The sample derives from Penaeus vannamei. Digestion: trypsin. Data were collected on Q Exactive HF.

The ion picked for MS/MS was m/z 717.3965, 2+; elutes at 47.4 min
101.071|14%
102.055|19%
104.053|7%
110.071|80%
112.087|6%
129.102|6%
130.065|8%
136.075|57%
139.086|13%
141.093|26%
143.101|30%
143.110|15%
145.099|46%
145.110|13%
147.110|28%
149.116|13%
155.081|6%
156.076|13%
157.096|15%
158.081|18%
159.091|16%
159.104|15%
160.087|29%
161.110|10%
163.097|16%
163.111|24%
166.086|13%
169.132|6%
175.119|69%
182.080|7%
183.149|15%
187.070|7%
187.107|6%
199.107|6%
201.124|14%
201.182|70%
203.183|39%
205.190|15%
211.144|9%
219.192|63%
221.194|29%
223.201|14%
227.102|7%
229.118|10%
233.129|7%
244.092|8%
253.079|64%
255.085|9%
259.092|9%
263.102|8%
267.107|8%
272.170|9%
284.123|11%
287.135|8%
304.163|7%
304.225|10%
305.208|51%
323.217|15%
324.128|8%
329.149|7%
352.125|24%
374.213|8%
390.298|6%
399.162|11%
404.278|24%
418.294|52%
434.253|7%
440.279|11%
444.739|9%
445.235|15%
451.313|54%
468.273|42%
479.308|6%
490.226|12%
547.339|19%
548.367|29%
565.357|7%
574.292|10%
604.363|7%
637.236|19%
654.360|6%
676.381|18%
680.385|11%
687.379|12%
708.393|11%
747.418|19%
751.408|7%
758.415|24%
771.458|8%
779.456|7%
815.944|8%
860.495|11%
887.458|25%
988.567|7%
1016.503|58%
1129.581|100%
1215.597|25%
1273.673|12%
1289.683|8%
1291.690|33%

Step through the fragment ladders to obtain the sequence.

Neutral precursor mass: 1432.778 Da, from m/z 717.3965 at charge 2+.

Stepping through the y ions from the C-terminus, beginning from water plus a proton (19.018):
y1 175.119: +156.101 = R
y2 304.163: +129.044 = E
y? 574.292: +270.129 = a gap that fits N + R (order open)
y? 687.379: +113.087 = L/I
y? 758.415: +71.036 = A
y? 887.458: +129.043 = E
y? 1016.503: +129.045 = E
Interval from the last y ion to the full peptide (MH+): 417.28 = L/I with the terminal +304.21

The b series goes from the N-terminus, and its starting value is a proton (1.007):
b1 418.294: +417.287 = L/I with the terminal +304.21
b2 547.339: +129.045 = E
b3 676.381: +129.042 = E
b4 747.418: +71.037 = A
b5 860.495: +113.077 = L/I
b6 988.567: +128.072 = Q

b 988.567 plus y 304.163 differs from the neutral mass plus two protons by 142.06 = a mass that would fit A + A

Reading, N- to C-terminus: (+304.21)-LEEALQ[142.06 Da]ER (unresolved stretches are given as masses). I and L are not distinguished.

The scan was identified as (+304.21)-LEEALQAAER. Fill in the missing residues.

- AA: calculated 142.074, observed 142.06
The peptide's calculated mass is 1432.783 Da.

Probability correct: 0.99
What each peak is:
imm. Q: 101.07
imm. E: 102.06
imm. R-NH3: 112.09
y1: 175.12
y2-NH3: 287.14
y2: 304.16
a1: 390.30
b1: 418.29
b2: 547.34
y5: 574.29
b3: 676.38
y6: 687.38
precursor-H2O²⁺: 708.39
b4: 747.42
y7: 758.42
b5: 860.50
y8: 887.46
b6: 988.57
y9: 1016.50